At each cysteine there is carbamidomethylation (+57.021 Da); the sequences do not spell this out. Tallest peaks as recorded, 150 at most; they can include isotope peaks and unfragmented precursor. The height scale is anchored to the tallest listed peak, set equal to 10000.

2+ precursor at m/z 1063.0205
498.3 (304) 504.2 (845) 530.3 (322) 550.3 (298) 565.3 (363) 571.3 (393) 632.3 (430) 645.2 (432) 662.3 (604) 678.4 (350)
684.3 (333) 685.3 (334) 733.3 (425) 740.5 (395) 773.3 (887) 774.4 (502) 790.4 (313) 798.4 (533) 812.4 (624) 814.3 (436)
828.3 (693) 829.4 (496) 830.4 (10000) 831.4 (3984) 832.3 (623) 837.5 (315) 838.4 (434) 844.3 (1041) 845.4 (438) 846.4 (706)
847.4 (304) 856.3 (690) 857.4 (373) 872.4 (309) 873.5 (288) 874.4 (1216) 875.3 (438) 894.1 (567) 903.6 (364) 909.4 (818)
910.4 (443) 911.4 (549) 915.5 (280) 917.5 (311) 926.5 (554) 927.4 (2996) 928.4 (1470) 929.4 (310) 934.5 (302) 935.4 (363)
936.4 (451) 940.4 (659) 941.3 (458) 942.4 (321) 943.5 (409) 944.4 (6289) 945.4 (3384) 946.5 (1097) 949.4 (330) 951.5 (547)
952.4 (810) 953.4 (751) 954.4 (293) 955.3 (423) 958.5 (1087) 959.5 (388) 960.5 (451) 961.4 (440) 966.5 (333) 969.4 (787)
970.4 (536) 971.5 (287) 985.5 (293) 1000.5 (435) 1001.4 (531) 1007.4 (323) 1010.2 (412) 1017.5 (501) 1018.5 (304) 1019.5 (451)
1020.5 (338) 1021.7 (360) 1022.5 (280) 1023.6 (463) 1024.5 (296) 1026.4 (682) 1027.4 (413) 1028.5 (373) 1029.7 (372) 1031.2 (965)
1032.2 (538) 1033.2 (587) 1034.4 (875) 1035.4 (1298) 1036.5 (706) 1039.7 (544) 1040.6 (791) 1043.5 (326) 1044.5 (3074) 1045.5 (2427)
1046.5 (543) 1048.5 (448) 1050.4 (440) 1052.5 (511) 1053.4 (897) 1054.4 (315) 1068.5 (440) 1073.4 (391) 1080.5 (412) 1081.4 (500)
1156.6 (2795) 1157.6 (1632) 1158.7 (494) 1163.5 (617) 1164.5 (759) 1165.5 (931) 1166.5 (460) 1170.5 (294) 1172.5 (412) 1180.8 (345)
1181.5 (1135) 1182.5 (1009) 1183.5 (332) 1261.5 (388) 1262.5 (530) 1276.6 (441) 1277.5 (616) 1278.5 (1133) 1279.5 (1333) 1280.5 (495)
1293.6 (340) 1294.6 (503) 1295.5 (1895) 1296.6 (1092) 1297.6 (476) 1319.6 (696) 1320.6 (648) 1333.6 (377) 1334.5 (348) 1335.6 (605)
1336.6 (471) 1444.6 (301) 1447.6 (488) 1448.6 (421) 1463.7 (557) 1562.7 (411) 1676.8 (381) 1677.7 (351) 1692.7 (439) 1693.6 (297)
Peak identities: -
Best candidate: no reliable match
Observed mass: 2124.026 Da

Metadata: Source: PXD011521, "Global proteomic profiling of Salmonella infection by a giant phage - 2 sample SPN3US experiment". Protease for the digest: trypsin. MS used: LTQ Orbitrap Velos. Low-resolution MS/MS; allow 0.5 m/z on fragment masses.